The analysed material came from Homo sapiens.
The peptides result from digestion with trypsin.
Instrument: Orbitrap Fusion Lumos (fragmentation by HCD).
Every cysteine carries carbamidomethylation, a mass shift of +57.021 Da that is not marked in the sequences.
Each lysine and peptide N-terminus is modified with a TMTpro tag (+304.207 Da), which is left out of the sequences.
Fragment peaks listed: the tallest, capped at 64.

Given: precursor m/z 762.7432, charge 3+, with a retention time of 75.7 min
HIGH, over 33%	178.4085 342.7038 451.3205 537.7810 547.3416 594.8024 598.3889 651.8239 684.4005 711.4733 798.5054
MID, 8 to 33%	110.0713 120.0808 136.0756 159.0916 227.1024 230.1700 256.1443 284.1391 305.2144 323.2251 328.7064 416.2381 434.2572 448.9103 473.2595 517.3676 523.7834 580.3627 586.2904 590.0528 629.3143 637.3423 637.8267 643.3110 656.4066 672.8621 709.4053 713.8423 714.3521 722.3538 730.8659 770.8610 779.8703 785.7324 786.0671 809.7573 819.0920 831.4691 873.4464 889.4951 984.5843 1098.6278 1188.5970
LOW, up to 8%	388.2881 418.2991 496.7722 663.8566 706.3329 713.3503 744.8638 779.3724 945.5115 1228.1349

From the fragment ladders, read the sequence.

Precursor: m/z 762.7432; charge: 3+; neutral mass: 2285.208 Da.

Here is the y series, read from the C-terminus and starting from water plus a proton (19.018):
y1 451.3205: +432.3027 = K(+304.21)
y2 598.3889: +147.0684 = F
y3 711.4733: +113.0844 = L/I
y4 798.5054: +87.0321 = S
y5 984.5843: +186.0789 = W
y6 1098.6278: +114.0435 = N
Gap from the last y ion to MH+: 1187.59 = a gap, not read here

The b series goes from the N-terminus, and its starting value is a proton (1.007):
b1 434.2572: +433.2499 = E with the terminal +304.21
b2 547.3416: +113.0844 = L/I
b3 684.4005: +137.0589 = H
b4 831.4691: +147.0686 = F
b5 945.5115: +114.0424 = N
b7 1188.5970: +243.0855 = a gap consistent with D + Q, or E + N, or G + W

Combined: ELHFN[243.0855]NWSLFK. These steps give only the mass of each gap. I and L are not distinguished.

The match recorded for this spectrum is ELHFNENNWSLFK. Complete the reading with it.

EN accounts for the 243.0855 gap (calc. 243.086).
Peptide mass: 2285.209 Da (calculated).

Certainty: almost certain, 99%
Annotated peaks:
ion	m/z
y1	451.3205
y2	598.3889
y3	711.4733
y4	798.5054
y5	984.5843
y6	1098.6278
b1	434.2572
b2	547.3416
b3	684.4005
b3++	342.7038
b4	831.4691
b4++	416.2381
b5	945.5115
b5++	473.2595
b6++	537.7810
b7	1188.5970
b7++	594.8024
b8++	651.8239
b9++	744.8638
b7-NH3++	586.2904
b8-NH3++	643.3110
b10-H2O++	779.3724
b10-NH3++	779.8703
a3	656.4066
imm H	110.0713
imm F	120.0808
imm W	159.0916
cleaved tag	305.2144